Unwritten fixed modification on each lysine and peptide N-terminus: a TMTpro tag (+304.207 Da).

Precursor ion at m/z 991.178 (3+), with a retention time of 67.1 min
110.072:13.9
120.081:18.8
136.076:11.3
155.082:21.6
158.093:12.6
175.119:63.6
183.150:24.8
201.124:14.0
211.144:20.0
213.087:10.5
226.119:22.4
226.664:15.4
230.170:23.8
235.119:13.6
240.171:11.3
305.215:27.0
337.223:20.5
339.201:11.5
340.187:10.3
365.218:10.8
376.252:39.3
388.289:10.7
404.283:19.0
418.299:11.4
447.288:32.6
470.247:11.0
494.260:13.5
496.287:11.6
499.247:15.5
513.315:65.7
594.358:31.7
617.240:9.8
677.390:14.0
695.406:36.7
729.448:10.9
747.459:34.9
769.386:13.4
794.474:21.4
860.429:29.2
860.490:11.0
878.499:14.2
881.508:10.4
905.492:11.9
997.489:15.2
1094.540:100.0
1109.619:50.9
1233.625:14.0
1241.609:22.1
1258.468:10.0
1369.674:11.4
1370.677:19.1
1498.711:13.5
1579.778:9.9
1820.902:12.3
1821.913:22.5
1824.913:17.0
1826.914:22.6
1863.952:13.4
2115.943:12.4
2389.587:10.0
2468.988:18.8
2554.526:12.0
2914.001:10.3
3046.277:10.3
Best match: AAFTVSLDPGPLEQFPHSMEPQLR
Confidence: 99%
Mods: only the fixed ones; Chemical formula: C128[13C]7H208N32[15N]2O39S; Theoretical neutral mass: 2970.5234 Da; Bonds covered: 15 of 23; Taxon: Homo sapiens; Measured neutral mass: 2970.512 Da; Residues the ladder does not order: L7-D8, P9-L12, S18-E20, P21-L23
Peak identities: 1094.540 (y9) | 513.315 (y4) | 175.119 (y1) | 1109.619 (b8) | 376.252 (b1) | 695.406 (b4) | 447.288 (b2) | 594.358 (b3) | 860.429 (y7) | 305.215 (intact tag) | 183.150 (int(PL-CO)) | 226.119 (int(PQ)) | 1241.609 (y10) | 155.082 (int(PG)) | 794.474 (b5) | 211.144 (int(PL)) | 1370.677 (y11 isotope) | 120.081 (imm(F)) | 499.247 (y8 2+) | 997.489 (y8) | 201.124 (int(TV)) | 677.390 (b4-H2O) | 110.072 (imm(H)) | 235.119 (int(PH)) | 1498.711 (y12) | 494.260 (int(PGPLE)) | 158.093 (y1-NH3) | 496.287 (y4-NH3) | 339.201 (int(PQL)) | 1369.674 (y11) | 365.218 (int(PGPL)) | 213.087 (int(DP)) | 881.508 (b6) | 340.187 (int(PLE))

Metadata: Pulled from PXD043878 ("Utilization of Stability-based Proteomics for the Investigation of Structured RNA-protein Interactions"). The sample was sourced from Homo sapiens. Sample conditions: strain: LNCaP; material: nuclear lysate. Proteins were digested with trypsin. Acquisition: HCD on Orbitrap Exploris 480.